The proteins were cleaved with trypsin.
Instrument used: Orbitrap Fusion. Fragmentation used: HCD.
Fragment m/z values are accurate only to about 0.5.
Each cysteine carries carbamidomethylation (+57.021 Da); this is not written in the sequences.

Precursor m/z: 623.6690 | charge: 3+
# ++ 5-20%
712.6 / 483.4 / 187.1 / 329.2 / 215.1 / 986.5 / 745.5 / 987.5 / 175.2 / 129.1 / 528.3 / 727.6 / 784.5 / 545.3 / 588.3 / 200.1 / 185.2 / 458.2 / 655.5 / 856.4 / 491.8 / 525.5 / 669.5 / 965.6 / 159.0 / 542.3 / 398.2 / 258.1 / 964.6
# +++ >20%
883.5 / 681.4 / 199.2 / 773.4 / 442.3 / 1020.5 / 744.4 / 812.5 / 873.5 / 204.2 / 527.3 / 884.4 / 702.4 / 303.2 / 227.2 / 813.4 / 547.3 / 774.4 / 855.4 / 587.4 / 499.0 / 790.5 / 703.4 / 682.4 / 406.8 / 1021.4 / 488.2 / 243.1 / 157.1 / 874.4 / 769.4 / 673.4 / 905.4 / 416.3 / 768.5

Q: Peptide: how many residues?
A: Residue count: 17.

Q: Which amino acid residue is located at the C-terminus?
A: Lysine, symbol K.

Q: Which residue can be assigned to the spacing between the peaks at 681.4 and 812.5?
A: The gap equals 131.1 and corresponds to methionine (M), which has a residue mass of 131.0.

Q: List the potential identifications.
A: RQLEPGMAIEAQEIVGK - secure

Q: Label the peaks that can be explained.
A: 883.5 [b8] | 681.4 [b6] | 442.3 [b8^2] | 744.4 [y7] | 812.5 [b7] | 873.5 [y8] | 204.2 [y2] | 527.3 [b4] | 884.4 [b8 13C] | 303.2 [y3] | 813.4 [b7 13C] | 855.4 [y8-H2O or a8] | 499.0 [b9^2] | 682.4 [b6 13C] | 406.8 [b7^2] | 874.4 [y8 13C] | 673.4 [y6] | 416.3 [y4] | 187.1 [y2-NH3] | 986.5 [y9] | 745.5 [y7 13C] | 129.1 [a1 or y1-H2O] | 727.6 [b13^2 or y14-H2O^2] | 545.3 [y5] | 398.2 [b3]

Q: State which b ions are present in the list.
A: b3, b4, b6, b7, b8 and b9.